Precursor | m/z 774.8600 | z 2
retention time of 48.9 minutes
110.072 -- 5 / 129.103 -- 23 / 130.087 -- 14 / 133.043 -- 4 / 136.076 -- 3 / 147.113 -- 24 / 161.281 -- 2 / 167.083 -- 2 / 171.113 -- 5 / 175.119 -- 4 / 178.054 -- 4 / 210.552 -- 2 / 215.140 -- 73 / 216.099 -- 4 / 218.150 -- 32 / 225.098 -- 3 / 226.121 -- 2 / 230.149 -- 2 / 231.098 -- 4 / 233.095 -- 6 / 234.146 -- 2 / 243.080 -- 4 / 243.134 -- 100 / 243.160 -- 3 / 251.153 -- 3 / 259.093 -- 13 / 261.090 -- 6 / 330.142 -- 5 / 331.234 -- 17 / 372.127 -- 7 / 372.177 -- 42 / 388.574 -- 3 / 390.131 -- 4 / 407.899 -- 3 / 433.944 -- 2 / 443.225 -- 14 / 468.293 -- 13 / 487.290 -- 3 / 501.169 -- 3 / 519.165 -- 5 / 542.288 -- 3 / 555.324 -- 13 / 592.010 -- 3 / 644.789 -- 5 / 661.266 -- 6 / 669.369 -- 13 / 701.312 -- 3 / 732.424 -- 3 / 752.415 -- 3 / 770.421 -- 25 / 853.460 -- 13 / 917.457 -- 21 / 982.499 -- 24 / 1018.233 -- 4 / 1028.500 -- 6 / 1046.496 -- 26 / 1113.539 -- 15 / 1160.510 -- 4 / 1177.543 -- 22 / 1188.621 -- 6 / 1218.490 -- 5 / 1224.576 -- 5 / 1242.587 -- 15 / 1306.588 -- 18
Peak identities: 147.113: y1 +K, 218.150: y2 +A, 331.234: y3 +L, 468.293: y4 +H, 555.324: y5 +S, 669.369: y6 +N, 770.421: y7 +T, 917.457: y8 +M(ox), 1046.496: y9 +E, 1177.543: y10 +M, 1306.588: y11 +E, 243.134: b2 +IE, 372.177: b3 +E, 1218.490: b10, 129.103: y1-H2O, 130.087: y1-NH3, 752.415: y7-H2O, 853.460: y8-CH4SO, 982.499: y9-CH4SO, 1028.500: y9-H2O, 1113.539: y10-CH4SO, 1160.510: y10-NH3, 1242.587: y11-CH4SO, 644.789: y11-H2O++, 215.140: a2, 216.099: internal-TN, 225.098: internal-SH, 231.098: internal-EE-CO, 233.095: internal-EM-CO, 243.080: internal-EM-H2O, 251.153: internal-HL, 259.093: internal-EE, 261.090: internal-EM, 390.131: internal-EEM, 110.072: H immonium
First choice: IEEMEM(ox)TNSHLAK
Reliability: 0.99
Other contenders: none
PTMs: oxidation on M6; Molecular formula: C63H105N17O24S2; Calculated mass: 1547.6960 Da; Mass error: +6.1 ppm; Backbone bonds with an ion: 11 of 12; Neutral mass: 1547.705 Da

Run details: Material from Homo sapiens was analysed. Peptides were generated by digestion with trypsin. The experiment used HCD for fragmentation.